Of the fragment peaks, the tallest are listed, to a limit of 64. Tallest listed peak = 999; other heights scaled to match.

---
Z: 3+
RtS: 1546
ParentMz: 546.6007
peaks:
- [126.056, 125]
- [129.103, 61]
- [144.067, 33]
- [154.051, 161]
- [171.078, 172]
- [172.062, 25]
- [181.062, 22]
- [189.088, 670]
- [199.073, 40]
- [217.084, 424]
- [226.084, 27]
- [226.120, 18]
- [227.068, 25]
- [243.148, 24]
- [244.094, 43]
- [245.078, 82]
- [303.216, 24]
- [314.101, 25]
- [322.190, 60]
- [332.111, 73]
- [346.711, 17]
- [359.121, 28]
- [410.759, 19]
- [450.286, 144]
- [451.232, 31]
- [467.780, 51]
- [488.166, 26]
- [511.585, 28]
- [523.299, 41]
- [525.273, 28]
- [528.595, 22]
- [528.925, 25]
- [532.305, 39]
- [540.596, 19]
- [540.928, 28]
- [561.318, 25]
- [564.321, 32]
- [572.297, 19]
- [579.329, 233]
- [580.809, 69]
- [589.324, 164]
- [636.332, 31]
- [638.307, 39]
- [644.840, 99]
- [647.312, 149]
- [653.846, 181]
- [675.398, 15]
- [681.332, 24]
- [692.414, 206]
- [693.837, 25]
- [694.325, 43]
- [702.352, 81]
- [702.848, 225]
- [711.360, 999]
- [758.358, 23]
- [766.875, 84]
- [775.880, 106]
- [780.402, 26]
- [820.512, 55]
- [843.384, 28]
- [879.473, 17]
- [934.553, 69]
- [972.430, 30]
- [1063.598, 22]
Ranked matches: {"SEDENENKIEFRK": 0.99}
Elemental formula: C68H108N20O27
Explained intensity: 78%
Order taken from the database: R12-K13
Labelled peaks: y11 2+ at 711.360, a2 at 189.088, b2 at 217.084, y4 at 579.329, y11-NH3 2+ at 702.848, y5 at 692.414, y10 2+ at 653.846, y9 2+ at 589.324, y3 at 450.286, y12 2+ at 775.880, y10-H2O 2+ at 644.840, y12-H2O 2+ at 766.875, int ED at 245.078, y11-H2O 2+ at 702.352, b3 at 332.111, y9-NH3 2+ at 580.809, y7 at 934.553, y1-H2O at 129.103, y6 at 820.512, y7 2+ at 467.780, int EN at 244.094, y8-H2O 2+ at 523.299, b2-H2O at 199.073, y8 2+ at 532.305, precursor-NH3 3+ at 540.928, int DEN at 359.121, int EN-H2O at 226.084, int EDEN at 488.166, int ED-H2O at 227.068, y4-H2O at 561.318, b3-H2O at 314.101, y2 at 303.216, int NK at 243.148, y8 at 1063.598, y6 2+ at 410.759, precursor-H2O 3+ at 540.596, y5 2+ at 346.711

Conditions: Species: Homo sapiens. MS/MS fragmentation: HCD.